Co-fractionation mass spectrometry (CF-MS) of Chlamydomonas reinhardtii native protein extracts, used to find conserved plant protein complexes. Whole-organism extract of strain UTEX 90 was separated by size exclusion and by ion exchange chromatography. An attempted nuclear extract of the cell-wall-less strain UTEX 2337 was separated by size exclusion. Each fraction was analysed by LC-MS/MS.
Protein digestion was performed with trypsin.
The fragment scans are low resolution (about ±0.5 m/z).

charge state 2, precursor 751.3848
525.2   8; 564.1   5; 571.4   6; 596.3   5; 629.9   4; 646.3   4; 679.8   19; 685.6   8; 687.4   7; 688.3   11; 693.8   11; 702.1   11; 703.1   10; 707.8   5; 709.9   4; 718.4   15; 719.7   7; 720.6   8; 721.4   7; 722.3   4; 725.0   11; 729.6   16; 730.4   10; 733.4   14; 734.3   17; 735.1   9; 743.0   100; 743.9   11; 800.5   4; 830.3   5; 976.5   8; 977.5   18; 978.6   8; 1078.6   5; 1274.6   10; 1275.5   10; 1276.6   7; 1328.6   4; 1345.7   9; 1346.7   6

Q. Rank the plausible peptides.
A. {"RAPVFTGANNNAGGR": "almost certain"}

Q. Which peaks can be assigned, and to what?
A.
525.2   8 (unknown); 564.1   5 (unknown); 571.4   6 (unknown); 596.3   5 (unknown); 629.9   4 (unknown); 646.3   4 (unknown); 679.8   19 (unknown); 685.6   8 (unknown); 687.4   7 (unknown); 688.3   11 (unknown); 693.8   11 (unknown); 702.1   11 (y7); 703.1   10 (unknown); 707.8   5 (unknown); 709.9   4 (unknown); 718.4   15 (unknown); 719.7   7 (unknown); 720.6   8 (unknown); 721.4   7 (unknown); 722.3   4 (unknown); 725.0   11 (unknown); 729.6   16 (b7); 730.4   10 (unknown); 733.4   14 (unknown); 734.3   17 (unknown); 735.1   9 (unknown); 743.0   100 (unknown); 743.9   11 (unknown); 800.5   4 (b8); 830.3   5 (y9); 976.5   8 (unknown); 977.5   18 (unknown); 978.6   8 (unknown); 1078.6   5 (y11); 1274.6   10 (y13); 1275.5   10 (y13 isotope); 1276.6   7 (unknown); 1328.6   4 (y14-NH3); 1345.7   9 (y14); 1346.7   6 (y14 isotope)

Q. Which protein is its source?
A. Uncharacterized protein (CHLRE_07g344900v5, A0A2K3DKV6), residues 307 to 321.

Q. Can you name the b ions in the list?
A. b7 and b8.

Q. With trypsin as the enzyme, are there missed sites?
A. 1: after R1.